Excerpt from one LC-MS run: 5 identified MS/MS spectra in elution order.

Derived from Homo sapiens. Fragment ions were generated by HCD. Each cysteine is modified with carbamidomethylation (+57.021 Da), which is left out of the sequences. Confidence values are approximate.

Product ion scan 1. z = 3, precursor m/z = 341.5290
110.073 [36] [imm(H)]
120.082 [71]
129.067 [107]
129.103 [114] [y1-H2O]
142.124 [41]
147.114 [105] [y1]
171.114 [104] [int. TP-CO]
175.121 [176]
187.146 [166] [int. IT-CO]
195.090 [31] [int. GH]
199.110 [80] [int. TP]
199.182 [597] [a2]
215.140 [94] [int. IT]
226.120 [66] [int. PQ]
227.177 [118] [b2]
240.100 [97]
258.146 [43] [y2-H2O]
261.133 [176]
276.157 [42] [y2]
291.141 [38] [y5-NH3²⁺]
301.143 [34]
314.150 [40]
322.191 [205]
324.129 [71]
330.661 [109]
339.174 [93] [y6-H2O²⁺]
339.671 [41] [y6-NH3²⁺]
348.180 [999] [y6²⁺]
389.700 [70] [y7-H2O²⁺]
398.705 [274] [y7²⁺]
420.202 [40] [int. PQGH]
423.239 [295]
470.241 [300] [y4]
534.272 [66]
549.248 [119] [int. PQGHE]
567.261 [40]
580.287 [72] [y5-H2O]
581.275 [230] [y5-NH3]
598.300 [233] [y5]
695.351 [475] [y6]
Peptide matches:
- LITPQGHEK: 0.99

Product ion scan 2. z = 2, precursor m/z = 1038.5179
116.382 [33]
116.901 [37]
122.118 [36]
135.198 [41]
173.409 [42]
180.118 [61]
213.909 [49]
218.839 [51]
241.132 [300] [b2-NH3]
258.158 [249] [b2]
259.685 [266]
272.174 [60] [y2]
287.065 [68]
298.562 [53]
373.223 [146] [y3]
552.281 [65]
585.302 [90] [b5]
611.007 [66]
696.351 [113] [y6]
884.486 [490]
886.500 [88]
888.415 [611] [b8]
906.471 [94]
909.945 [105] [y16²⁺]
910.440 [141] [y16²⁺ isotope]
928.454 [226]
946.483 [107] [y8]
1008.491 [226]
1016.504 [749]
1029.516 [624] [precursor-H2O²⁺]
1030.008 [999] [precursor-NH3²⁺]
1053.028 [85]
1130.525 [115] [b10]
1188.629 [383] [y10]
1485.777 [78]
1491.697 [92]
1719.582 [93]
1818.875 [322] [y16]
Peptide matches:
- TRPTETSN(deam)LEHLGHETPR: 0.90

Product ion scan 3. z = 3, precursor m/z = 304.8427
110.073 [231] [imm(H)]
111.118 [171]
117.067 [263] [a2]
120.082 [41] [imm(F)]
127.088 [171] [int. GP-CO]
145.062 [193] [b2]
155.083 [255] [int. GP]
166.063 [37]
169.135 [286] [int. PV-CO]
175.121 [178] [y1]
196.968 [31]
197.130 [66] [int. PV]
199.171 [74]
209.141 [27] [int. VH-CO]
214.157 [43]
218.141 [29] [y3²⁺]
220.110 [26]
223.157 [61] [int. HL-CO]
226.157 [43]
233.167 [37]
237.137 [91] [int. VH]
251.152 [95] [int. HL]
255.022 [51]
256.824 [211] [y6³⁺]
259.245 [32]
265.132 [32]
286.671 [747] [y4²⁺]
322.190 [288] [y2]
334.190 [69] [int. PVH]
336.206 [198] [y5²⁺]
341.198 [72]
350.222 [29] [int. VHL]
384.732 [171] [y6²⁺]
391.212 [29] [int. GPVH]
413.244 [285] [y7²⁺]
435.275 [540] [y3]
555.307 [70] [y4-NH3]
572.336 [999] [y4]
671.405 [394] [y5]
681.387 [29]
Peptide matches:
- SGPVHLFR: 0.99

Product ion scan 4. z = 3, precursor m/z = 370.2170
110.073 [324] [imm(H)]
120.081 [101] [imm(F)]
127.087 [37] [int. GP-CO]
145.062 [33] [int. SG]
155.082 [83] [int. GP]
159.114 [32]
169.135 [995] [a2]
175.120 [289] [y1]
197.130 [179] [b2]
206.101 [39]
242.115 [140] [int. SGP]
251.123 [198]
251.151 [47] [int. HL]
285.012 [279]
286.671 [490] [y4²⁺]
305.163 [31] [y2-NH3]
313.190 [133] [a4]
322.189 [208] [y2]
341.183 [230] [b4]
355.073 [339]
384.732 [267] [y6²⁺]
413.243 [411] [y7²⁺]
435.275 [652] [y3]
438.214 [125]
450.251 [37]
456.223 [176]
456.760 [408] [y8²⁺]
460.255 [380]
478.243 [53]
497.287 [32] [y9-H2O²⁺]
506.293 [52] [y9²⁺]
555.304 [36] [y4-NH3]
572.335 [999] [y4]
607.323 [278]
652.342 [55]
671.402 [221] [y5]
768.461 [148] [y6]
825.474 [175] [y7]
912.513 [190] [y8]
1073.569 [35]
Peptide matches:
- PVSGPVHLFR: 0.99

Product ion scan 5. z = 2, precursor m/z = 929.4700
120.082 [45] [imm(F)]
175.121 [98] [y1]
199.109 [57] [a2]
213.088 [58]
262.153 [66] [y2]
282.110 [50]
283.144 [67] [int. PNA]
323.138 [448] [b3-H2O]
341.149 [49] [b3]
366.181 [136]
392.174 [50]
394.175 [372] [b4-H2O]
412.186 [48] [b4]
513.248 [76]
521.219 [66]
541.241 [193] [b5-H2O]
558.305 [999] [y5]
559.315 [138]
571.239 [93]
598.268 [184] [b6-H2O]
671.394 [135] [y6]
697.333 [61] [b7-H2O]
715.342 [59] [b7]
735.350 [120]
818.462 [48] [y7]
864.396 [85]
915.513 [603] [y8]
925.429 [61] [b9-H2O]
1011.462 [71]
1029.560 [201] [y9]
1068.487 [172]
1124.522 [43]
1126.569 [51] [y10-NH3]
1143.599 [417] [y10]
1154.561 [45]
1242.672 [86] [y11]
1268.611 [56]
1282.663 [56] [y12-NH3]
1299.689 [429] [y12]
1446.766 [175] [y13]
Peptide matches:
- EPNAFGVNNPFLPQASR: 0.99